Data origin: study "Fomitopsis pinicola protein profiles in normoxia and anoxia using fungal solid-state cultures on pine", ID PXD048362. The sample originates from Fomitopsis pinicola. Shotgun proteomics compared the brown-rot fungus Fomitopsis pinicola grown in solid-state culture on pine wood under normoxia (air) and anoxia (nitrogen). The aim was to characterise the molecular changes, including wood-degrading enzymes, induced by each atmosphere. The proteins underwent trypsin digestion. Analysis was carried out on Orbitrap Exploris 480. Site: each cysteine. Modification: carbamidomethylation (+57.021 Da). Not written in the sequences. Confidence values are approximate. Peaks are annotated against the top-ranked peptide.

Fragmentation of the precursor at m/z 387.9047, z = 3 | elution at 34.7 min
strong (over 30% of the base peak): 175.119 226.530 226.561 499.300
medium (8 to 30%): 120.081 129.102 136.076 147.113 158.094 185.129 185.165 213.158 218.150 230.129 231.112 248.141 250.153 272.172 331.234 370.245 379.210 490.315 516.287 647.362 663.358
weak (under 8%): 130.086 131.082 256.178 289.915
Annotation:
147.113 → y1
218.150 → y2
331.234 → y3
256.178 → b2
129.102 → y1-H2O
130.086 → y1-NH3
120.081 → b2-NH3++
499.300 → b9-H2O++
136.076 → immonium Y
Top hit: VRVYEAIIAK (0.99)
Chemical formula: C54H92N14O14 | Monoisotopic mass: 1160.6917 Da | Share of listed intensity explained: 31% | Protein match: Sulfate adenylyltransferase (MET3, S8FH60) | Observed mass: 1160.692 Da